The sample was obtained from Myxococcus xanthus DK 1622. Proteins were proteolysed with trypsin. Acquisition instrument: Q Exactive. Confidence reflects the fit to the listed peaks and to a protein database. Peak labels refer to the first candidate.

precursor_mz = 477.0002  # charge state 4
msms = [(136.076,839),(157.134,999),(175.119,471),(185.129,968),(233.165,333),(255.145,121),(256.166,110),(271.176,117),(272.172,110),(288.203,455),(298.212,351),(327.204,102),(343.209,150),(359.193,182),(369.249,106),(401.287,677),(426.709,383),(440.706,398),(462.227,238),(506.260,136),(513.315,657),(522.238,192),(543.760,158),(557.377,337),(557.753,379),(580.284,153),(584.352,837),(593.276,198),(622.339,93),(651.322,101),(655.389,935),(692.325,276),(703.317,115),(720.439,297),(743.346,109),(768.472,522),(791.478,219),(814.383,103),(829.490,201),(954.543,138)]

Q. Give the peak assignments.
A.
175.119  y1
288.203  y2
401.287  y3
557.377  y5
720.439  y6
791.478  y7
954.543  y8
651.322  b6
814.383  b7
557.753  b9^2
593.276  b10^2
703.317  b12^2
271.176  y2-NH3
255.145  a3
580.284  int. PNRPD
743.346  int. PNRPDY
136.076  immonium Y

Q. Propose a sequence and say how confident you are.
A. APNRPDYHYAYGVILR - very strong, 99%

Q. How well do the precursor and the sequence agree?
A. m/z (calc) = 476.9996; error = +1.2 ppm.

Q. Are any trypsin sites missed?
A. No.

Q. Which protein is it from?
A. MJ0042 family finger-like domain/tetratricopeptide repeat protein (MXAN_1942, Q1DAZ3), residues 1440 to 1455.